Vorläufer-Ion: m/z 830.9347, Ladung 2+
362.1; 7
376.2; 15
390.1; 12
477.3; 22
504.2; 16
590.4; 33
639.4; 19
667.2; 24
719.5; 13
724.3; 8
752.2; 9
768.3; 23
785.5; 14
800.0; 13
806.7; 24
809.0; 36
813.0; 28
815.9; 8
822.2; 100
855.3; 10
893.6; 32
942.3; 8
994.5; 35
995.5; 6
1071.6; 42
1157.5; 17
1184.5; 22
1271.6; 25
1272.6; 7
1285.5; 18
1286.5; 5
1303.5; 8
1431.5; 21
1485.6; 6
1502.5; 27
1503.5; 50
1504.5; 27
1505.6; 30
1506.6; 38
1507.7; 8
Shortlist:
- (tmt)-C(cam)NYTSSELTK(tmt)	99%
PTMs: a TMT 6/10/11-plex tag on the N-terminus, carbamidomethylation on C1 and a TMT 6/10/11-plex tag on K10
Theoretical neutral mass: 1659.8544 Da
Species: Saccharomyces cerevisiae
Marked peaks:
362.1; 7 "a1"
376.2; 15 "y1"
390.1; 12 "b1"
477.3; 22 "y2"
504.2; 16 "b2"
590.4; 33 "y3"
639.4; 19 "?"
667.2; 24 "b3"
719.5; 13 "y4"
724.3; 8 "?"
752.2; 9 "?"
768.3; 23 "b4"
785.5; 14 "?"
800.0; 13 "?"
806.7; 24 "?"
809.0; 36 "?"
813.0; 28 "?"
815.9; 8 "?"
822.2; 100 "precursor-H2O^2"
855.3; 10 "b5"
893.6; 32 "y6"
942.3; 8 "b6"
994.5; 35 "y7"
995.5; 6 "y7+i"
1071.6; 42 "b7"
1157.5; 17 "y8"
1184.5; 22 "b8"
1271.6; 25 "y9"
1272.6; 7 "y9+i"
1285.5; 18 "b9"
1286.5; 5 "b9+i"
1303.5; 8 "?"
1431.5; 21 "?"
1485.6; 6 "?"
1502.5; 27 "?"
1503.5; 50 "?"
1504.5; 27 "?"
1505.6; 30 "?"
1506.6; 38 "?"
1507.7; 8 "?"

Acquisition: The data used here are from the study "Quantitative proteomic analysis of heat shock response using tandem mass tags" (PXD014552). The sample material stems from Saccharomyces cerevisiae. Experimental condition: run type: fraction series; method: TMT 2-plex, multinotch SPS-MS3, Orbitrap Fusion; fraction: fraction 15. The fragment scans are low resolution (about ±0.5 m/z).